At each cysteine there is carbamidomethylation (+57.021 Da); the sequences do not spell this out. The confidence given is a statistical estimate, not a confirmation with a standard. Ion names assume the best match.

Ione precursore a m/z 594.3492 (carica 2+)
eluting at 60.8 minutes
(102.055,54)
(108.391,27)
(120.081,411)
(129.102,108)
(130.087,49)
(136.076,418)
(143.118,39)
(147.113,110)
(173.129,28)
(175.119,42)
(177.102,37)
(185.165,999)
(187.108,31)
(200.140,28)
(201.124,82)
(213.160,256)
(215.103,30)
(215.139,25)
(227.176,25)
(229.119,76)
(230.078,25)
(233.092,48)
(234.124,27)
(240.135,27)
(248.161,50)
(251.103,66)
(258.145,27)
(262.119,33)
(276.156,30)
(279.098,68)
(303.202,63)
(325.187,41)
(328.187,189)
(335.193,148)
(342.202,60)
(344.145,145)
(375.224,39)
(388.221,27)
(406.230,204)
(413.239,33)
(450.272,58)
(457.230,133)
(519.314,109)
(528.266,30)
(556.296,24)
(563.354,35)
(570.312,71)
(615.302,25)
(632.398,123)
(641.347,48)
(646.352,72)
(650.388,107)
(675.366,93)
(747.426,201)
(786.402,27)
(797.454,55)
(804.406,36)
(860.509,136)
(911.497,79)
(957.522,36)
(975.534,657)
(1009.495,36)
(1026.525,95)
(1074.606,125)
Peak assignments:
| m/z | ion |
|---|---|
| 147.113 | y1 |
| 248.161 | y2 |
| 335.193 | y3 |
| 406.230 | y4 |
| 519.314 | y5 |
| 632.398 | y6 |
| 747.426 | y7 |
| 860.509 | y8 |
| 975.534 | y9 |
| 1074.606 | y10 |
| 213.160 | b2 |
| 328.187 | b3 |
| 556.296 | b5 |
| 129.102 | y1-H2O |
| 130.087 | y1-NH3 |
| 388.221 | y4-H2O |
| 957.522 | y9-H2O |
| 185.165 | a2 |
| 187.108 | internal VD-CO |
| 201.124 | internal DL-CO |
| 215.103 | internal VD |
| 227.176 | internal LL |
| 229.119 | internal DL |
| 342.202 | internal LDL |
| 344.145 | internal DLD |
| 413.239 | internal DLLA |
| 457.230 | internal DLDL |
Call: LVDLDLLASTK (0.99)
Mods: none; Calculated mass: 1186.6809 Da; From protein: Epsin-2-like (LOC116299297, A0A6P8ICZ3); Location: 444-454; Specificity: one end was not made by the enzyme

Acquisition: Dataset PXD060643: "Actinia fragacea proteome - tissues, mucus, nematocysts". The biological material was derived from Actinia fragacea. Experimental condition: extract: SDT buffer protein extract, trypsin digest. enzyme=trypsin. Measured on Q Exactive HF (HCD).